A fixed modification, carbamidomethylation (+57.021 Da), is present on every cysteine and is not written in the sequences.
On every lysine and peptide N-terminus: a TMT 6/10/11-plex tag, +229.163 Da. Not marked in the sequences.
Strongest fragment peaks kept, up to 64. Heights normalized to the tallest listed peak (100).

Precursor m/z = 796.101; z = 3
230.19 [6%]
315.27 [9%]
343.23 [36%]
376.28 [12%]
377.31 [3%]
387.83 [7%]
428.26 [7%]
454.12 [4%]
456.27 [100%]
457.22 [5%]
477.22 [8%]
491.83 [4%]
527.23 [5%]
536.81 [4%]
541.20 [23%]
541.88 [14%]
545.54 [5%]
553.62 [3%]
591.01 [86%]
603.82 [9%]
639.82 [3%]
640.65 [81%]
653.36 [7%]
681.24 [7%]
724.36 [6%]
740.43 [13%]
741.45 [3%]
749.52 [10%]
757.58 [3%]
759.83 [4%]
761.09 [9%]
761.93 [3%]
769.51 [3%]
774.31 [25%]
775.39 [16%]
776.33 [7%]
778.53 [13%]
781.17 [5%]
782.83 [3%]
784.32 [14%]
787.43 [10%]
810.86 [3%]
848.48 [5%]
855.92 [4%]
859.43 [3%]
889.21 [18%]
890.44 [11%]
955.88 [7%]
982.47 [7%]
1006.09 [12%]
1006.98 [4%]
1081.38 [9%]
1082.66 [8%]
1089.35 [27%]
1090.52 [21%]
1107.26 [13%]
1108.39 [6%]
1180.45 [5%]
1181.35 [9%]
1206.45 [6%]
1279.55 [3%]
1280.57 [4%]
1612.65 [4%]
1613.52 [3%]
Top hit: IIPGADADVVVW(+31.99)DPEATK (confidence 90%)
Modifications: dioxidation on W12
Formula: C102[13C]8H174N22[15N]2O34
Matched intensity: 77%
From protein: Dihydropyrimidinase-related protein 5 (Dpysl5, Q9EQF6)
Residues: 394-411
Species: Mus musculus
Explained peaks:
- a1, 315.27
- b1, 343.23
- y1, 376.28
- y1 isotope, 377.31
- y5^2, 387.83
- a2, 428.26
- b2, 456.27
- b2 isotope, 457.22
- y2, 477.22
- b9^2, 541.20
- b10^2, 591.01
- y8^2, 603.82
- b11^2, 640.65
- b5, 681.24
- b12-18^2, 740.43
- b12^2, 749.52
- y5, 774.31
- y5 isotope, 775.39
- b6-18, 778.53
- y6 or y14^2, 889.21
- b8, 982.47
- b17^2, 1006.09
- b9, 1081.38
- y7-18, 1089.35
- y7-18 isotope, 1090.52
- y7, 1107.26
- y7 isotope, 1108.39
- b10, 1180.45
- y8, 1206.45
- b11, 1279.55
- b13, 1612.65
- b13 isotope, 1613.52

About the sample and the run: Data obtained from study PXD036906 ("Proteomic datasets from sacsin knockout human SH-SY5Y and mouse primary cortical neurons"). Derived from Mus musculus. Protein cleavage by trypsin. Ions fragmented via CID. Fragment m/z values are accurate only to about 0.5.